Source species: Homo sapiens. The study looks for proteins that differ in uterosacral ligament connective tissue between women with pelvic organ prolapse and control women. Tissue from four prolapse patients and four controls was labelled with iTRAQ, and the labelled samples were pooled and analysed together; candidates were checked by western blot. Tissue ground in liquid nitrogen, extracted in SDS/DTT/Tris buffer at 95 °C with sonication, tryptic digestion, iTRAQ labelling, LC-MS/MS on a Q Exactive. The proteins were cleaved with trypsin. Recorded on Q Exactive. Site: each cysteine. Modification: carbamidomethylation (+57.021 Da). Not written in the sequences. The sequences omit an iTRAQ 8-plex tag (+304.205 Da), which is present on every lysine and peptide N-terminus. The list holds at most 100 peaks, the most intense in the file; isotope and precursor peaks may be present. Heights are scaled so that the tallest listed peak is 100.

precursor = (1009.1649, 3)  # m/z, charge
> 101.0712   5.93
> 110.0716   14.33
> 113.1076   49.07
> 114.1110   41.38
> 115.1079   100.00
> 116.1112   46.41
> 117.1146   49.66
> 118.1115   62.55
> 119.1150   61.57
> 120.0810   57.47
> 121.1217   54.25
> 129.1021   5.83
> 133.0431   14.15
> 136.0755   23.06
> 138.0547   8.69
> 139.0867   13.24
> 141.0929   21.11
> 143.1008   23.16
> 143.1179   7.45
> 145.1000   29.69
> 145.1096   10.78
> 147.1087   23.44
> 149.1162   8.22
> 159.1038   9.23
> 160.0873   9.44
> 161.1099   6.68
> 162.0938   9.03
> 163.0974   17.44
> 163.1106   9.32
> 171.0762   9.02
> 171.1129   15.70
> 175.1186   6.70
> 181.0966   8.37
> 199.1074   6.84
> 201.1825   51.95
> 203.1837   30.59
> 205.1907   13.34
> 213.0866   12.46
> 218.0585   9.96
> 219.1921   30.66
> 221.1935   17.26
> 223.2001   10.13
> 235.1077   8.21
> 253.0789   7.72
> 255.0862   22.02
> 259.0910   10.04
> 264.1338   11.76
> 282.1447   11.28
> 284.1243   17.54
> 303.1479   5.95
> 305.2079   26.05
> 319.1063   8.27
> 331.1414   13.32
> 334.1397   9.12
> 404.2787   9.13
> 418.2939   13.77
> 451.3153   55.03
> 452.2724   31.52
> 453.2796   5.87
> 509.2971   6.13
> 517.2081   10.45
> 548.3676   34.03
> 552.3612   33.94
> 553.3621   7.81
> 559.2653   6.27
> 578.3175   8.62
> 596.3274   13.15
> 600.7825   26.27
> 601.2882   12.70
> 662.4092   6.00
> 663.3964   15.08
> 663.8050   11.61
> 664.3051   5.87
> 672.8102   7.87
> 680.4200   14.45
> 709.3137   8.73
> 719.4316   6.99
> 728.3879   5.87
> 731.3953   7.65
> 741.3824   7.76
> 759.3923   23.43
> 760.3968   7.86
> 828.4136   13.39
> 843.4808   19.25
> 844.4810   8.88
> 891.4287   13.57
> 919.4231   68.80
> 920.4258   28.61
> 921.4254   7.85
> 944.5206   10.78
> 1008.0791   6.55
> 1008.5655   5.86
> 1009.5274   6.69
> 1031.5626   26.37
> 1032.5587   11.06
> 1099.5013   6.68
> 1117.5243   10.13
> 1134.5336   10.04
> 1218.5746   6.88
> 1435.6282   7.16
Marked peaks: {"451.3153": "y1 +K", "552.3612": "y2 +T", "680.4200": "y3 +Q", "843.4808": "y4 +Y", "944.5206": "y5 +T", "1031.5626": "y6 +S", "452.2724": "b1 +F", "509.2971": "b2 +G", "596.3274": "b3 +S", "759.3923": "b4 +Y", "919.4231": "b5 +C", "1117.5243": "b7 +PT", "1218.5746": "b8 +T", "1435.6282": "b10 +CG", "662.4092": "y3-H2O", "663.3964": "y3-NH3", "578.3175": "b3-H2O", "741.3824": "b4-H2O", "1099.5013": "b7-H2O", "731.3953": "a4", "891.4287": "a5", "319.1063": "internal TCG", "331.1414": "internal CGI", "334.1397": "internal ADF", "101.0712": "Imm-Q", "133.0431": "Imm-C(cam)", "136.0755": "Imm-Y", "305.2079": "cleaved tag", "113.1076": "reporter", "114.1110": "reporter", "115.1079": "reporter", "116.1112": "reporter", "117.1146": "reporter", "118.1115": "reporter", "119.1150": "reporter", "121.1217": "reporter", "453.2796": "b1 iso1", "553.3621": "y2 iso1", "760.3968": "b4 iso1", "844.4810": "y4 iso1", "920.4258": "b5 iso1", "921.4254": "b5 iso2", "1032.5587": "y6 iso1"}
Sequences that fit:
- FGSYCPTTCGIADFLSTYQTK - 99%
Modified residues: only the fixed ones
Molecular formula: C121[13C]14H205N31[15N]2O41S2
Matched intensity: 56%
Cleavages seen: 14 of 20
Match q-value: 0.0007
From protein: Fibrinogen gamma chain (FGG, P02679)
Species: Homo sapiens
Neutral mass: 3024.473 Da
Order not fixed by the main ion series: P6-T7, C9-G10, I11-L15